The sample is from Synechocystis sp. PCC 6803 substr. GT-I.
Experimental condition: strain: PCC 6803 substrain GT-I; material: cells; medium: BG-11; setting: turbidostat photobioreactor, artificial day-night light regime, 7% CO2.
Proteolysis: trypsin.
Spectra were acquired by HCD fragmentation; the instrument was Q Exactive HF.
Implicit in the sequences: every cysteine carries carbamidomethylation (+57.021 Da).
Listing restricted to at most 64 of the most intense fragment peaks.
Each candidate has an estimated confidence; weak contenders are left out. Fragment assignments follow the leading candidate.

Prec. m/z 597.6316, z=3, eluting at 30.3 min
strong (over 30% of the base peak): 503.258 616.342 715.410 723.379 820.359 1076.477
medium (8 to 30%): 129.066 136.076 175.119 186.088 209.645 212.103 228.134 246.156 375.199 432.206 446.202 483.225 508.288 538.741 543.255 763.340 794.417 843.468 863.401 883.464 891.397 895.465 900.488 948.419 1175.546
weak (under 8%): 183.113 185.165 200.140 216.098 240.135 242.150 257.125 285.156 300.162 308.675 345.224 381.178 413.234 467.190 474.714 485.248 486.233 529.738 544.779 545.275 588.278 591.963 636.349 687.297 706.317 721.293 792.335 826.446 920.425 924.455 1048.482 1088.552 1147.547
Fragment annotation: internal GA at 129.066, imm. Y at 136.076, y1 at 175.119, internal GQ at 186.088, internal LQ at 242.150, y2 at 246.156, internal AGQ at 257.125, internal GQV at 285.156, y5-NH3^2 at 300.162, y5^2 at 308.675, y3 at 375.199, y7-H2O^2 at 413.234, b9^2 at 446.202, b10^2 at 474.714, y4-H2O at 485.248, y4-NH3 at 486.233, y4 at 503.258, b11-H2O^2 at 529.738, b11^2 at 538.741, b5 at 543.255, b12^2 at 588.278, y5 at 616.342, b6 at 706.317, y6 at 715.410, b7 at 763.340, b8 at 820.359, y7-NH3 at 826.446, y7 at 843.468, a9 at 863.401, y8-NH3 at 883.464, b9 at 891.397, y8 at 900.488, a10 at 920.425, b10 at 948.419, a11 at 1048.482, b11 at 1076.477, a12 at 1147.547, b12 at 1175.546
Possible sequences:
* VDRGDYGGAGQVLQEAR: high, 99%
Elemental formula: C74H119N25O27
Precursor mass error: +1.3 ppm
Intensity explained: 75%
Backbone bonds with an ion: 12 of 16
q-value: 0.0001
Neutral mass: 1789.873 Da
Order not fixed by the main ion series: V1-D5
Likely interfering peptide: LNTDENPNTASQYGIR, 3+, precursor 598.29. Ions: b2 at 228.134, y3 at 345.224, y4 at 508.288, y5 at 636.349, b6 at 687.297, y6 at 723.379, y7 at 794.417, y8 at 895.465